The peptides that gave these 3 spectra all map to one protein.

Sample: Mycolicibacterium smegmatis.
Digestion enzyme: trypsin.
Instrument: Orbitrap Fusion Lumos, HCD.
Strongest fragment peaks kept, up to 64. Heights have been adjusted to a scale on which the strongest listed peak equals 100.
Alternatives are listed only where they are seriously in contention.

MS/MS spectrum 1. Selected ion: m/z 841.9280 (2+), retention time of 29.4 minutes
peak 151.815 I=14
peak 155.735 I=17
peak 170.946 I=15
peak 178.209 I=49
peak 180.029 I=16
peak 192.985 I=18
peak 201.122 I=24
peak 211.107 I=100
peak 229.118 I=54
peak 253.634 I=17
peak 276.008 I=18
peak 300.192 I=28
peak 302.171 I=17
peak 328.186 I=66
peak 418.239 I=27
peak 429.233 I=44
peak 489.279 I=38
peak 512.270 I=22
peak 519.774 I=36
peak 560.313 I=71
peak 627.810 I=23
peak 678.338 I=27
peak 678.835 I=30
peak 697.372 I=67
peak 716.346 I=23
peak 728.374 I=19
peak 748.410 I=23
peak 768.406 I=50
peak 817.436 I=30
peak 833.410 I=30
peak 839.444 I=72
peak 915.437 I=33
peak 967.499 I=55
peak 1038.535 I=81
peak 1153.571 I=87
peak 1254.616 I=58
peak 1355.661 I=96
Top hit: (ac)-SVVTTDAQAAHAAGVSR
Assignment confidence: confident
Peak identities:
a2: 201.122
b2-18: 211.107
b2: 229.118
a3: 300.192
internal-VTT: 302.171
b3: 328.186
y4: 418.239
b4: 429.233
y5: 489.279
b5-18: 512.270
y11(2+): 519.774
y6: 560.313
y13(2+): 627.810
y14(2+): 678.338
y14(2+) iso1: 678.835
y7: 697.372
b7: 716.346
y8: 768.406
p-17(2+): 833.410
y9: 839.444
b9: 915.437
y10: 967.499
y11: 1038.535
y12: 1153.571
y13: 1254.616
y14: 1355.661

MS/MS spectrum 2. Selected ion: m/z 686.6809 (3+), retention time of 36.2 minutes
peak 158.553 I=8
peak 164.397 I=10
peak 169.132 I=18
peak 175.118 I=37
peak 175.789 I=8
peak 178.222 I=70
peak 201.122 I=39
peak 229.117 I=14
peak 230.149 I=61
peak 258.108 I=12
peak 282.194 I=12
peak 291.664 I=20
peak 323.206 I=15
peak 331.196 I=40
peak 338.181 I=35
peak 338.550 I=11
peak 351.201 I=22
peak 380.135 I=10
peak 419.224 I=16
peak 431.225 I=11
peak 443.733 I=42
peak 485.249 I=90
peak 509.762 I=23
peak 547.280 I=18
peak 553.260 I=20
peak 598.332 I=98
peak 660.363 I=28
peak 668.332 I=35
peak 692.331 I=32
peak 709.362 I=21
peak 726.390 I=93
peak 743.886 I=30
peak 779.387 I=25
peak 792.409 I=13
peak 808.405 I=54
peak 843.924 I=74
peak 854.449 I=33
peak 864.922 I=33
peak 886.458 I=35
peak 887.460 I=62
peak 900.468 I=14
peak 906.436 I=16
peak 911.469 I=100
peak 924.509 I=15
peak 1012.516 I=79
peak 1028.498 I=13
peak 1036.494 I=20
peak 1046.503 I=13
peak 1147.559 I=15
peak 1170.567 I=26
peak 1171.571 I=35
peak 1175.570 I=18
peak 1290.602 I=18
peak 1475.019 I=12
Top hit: TKTPGPVSDYTGQQIFYR
Assignment confidence: confident
Peak identities:
y1: 175.118
b2: 230.149
b6(2+): 291.664
b3: 331.196
y2: 338.181
internal-PGPV: 351.201
y3: 485.249
internal-PGPVSD: 553.260
y4: 598.332
y5-17: 709.362
y5: 726.390
y6: 854.449
y16-17(2+): 906.436
y7: 911.469
y8: 1012.516
b10-18: 1028.498
b10: 1046.503
b11: 1147.559
y9: 1175.570
y10: 1290.602

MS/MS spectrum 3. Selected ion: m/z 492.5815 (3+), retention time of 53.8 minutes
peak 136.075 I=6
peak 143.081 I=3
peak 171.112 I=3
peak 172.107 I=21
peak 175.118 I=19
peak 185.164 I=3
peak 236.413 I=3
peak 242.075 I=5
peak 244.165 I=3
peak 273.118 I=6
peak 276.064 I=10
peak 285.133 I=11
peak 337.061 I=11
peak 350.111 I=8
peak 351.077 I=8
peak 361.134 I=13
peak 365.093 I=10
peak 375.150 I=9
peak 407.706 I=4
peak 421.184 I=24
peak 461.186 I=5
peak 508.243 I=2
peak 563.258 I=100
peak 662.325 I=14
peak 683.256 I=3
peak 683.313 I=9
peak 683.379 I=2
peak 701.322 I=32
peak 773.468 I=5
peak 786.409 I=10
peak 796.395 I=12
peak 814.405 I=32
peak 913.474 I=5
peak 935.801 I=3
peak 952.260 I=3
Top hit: FHSITDLVAAMDR
Assignment confidence: confident
Peak identities:
internal-AA: 143.081
internal-VA: 171.112
y1: 175.118
y2-17: 273.118
b2: 285.133
b7(2+): 407.706
y3: 421.184
y5: 563.258
y6: 662.325
b6-18: 683.313
b6: 701.322
a7: 786.409
b7-18: 796.395
b7: 814.405
b8: 913.474

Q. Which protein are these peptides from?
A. Delta(24)-sterol reductase (MSMEG_6283, A0R5R4).

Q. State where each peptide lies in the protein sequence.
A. SVVTTDAQAAHAAGVSR (2-18), FHSITDLVAAMDR (185-197), TKTPGPVSDYTGQQIFYR (230-247).

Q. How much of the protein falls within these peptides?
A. 48 out of 466 residues (10%).